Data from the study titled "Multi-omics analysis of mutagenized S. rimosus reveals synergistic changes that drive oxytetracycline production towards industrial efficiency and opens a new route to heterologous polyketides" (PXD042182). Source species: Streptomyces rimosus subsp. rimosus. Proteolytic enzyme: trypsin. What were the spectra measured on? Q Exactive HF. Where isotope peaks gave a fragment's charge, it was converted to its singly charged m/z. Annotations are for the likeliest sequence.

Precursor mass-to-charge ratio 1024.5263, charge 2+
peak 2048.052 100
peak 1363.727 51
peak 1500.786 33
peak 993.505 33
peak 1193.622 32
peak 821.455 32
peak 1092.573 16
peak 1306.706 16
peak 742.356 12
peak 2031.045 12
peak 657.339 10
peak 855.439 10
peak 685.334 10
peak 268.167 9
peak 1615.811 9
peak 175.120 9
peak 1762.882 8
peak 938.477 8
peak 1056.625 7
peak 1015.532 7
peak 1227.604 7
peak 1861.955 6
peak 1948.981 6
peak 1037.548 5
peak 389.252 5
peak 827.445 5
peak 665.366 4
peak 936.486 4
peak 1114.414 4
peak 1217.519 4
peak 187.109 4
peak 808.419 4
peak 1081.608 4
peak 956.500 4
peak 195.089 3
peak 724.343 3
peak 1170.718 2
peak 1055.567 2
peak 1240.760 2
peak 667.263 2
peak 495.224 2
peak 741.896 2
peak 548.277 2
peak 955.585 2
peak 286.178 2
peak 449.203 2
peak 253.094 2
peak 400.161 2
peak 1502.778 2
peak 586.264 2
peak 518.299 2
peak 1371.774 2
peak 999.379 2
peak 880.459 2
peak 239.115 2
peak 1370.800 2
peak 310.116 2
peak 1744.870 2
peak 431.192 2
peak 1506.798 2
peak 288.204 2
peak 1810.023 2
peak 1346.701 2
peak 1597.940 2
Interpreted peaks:
2048.052  precursor
1363.727  y_13
1500.786  y_14
993.505  y_9
1193.622  y_11
821.455  y_7
1092.573  y_10
1306.706  y_12
742.356  b_7
657.339  a_6
855.439  b_8
685.334  b_6
268.167  b_3-H2O
1615.811  y_15
175.120  y_1
1762.882  y_16
938.477  b_9-H2O
1015.532  precursor-H2O^2
1227.604  b_12
1861.955  y_17
1948.981  y_18
1037.548  b_10-H2O
389.252  y_3
827.445  a_8
665.366  y_5
936.486  y_8
187.109  b_2
195.089  internal HG
724.343  b_7-H2O
741.896  y_14-H2O^2
548.277  b_5
286.178  b_3
449.203  internal SVFD
253.094  internal DH
400.161  internal FDH
518.299  y_4
310.116  internal DHG
1744.870  y_16-H2O
288.204  y_2
1346.701  y_13-NH3
Ranked matches:
1. VSVFDHGLTVGDGVFETLR (prob. 0.99)
PTMs: none
Elemental formula: C92H142N24O29
Calculated mass: 2047.0375 Da
Precursor error: +0.3 ppm
Intensity explained: 87%
Bonds covered: 17 of 18
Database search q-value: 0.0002
Protein: aminodeoxychorismate lyase (dat2, A0ABY3ZA36)
Protein positions: 17-35
Protein's organism: Streptomyces rimosus
Order not fixed by the main ion series: G13-V14